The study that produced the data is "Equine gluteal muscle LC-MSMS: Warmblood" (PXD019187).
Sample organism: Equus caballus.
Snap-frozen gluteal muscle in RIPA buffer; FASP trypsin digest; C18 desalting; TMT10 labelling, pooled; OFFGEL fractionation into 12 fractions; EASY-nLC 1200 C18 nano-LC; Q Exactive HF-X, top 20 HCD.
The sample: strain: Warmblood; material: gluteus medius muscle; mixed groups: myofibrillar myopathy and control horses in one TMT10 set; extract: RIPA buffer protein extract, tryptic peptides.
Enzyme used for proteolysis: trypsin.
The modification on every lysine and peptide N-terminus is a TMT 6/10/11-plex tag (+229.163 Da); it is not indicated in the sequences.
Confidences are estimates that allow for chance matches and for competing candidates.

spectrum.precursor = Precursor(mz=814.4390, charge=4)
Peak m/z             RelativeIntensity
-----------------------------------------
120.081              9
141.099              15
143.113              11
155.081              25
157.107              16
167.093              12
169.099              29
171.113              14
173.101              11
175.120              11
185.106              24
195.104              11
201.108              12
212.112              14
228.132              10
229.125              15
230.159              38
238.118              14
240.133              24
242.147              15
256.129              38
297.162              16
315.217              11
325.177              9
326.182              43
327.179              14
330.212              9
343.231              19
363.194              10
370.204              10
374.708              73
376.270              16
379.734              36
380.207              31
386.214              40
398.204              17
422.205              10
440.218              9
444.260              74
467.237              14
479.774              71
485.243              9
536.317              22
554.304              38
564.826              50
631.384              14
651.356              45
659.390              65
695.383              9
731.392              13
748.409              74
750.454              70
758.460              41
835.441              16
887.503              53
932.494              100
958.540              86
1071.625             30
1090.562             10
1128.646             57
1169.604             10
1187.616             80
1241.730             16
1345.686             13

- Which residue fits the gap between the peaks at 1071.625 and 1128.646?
  A residue mass of 57.021, that of glycine (G), matches the observed gap of 57.021.

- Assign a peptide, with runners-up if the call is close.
  LTSQVEALGLATGLSPAAGTPGTPSPPPAPGGR
Match confidence: firm, 99%
Close rivals: none in contention

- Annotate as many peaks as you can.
  155.08 [internal-PG], 157.11 [y1-H2O], 169.10 [internal-PA], 171.11 [internal-LG], 175.12 [y1], 228.13 [internal-QV], 238.12 [internal-SPA-H2O], 240.13 [internal-PAA], 256.13 [internal-SPA], 326.18 [y7++], 374.71 [y8++], 386.21 [y4], 398.20 [internal-PAAGT], 554.30 [y6], 651.36 [y7], 659.39 [b4], 748.41 [y8], 758.46 [b5], 835.44 [y9], 887.50 [b6], 932.49 [y10], 958.54 [b7], 1071.63 [b8], 1090.56 [y12], 1128.65 [b9], 1169.60 [y13-H2O], 1187.62 [y13], 1241.73 [b10], 1345.69 [y15]

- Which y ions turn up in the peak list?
  y1, y4, y6, y7, y8, y9, y10, y12, y13 and y15.

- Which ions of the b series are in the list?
  b4, b5, b6, b7, b8, b9 and b10.

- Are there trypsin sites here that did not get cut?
  The peptide contains none.

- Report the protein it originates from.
  Smoothelin like 2 (SMTNL2, A0A3Q2H2M7), residues 77 to 109.